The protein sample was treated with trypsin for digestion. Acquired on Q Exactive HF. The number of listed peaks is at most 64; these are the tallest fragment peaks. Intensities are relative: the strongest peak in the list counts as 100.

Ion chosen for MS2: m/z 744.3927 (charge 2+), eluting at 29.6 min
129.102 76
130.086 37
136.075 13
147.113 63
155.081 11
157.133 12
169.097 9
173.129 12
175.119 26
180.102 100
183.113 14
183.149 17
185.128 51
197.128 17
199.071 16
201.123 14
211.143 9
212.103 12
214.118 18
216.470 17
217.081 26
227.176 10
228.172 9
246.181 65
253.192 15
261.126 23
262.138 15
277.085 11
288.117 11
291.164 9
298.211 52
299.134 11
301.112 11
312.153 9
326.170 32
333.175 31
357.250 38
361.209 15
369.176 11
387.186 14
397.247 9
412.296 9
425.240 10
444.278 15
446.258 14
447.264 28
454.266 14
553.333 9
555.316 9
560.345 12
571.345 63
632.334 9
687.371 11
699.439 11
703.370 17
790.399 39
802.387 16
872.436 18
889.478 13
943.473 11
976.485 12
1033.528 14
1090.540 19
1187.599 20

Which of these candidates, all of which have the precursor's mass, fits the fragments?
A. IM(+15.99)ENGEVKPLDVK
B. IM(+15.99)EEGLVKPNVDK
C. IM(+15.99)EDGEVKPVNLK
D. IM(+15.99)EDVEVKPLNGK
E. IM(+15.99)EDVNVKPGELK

Selected: A, IM(+15.99)ENGEVKPLDVK. Matched b and y ions: 6 for A, 4 for B, 2 for C, 2 for D and 3 for E.

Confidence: 99%
Identified fragments: y1-H2O (129.102), y1-NH3 (130.086), y1 (147.113), b2-CH4SO (197.128), y2-H2O (228.172), y2 (246.181), b2 (261.126), ENG internal (301.112), b3-CH4SO (326.170), y3 (361.209), PLDV internal (425.240), EVKP internal (454.266), y5-H2O (553.333), y5 (571.345), y6 (699.439)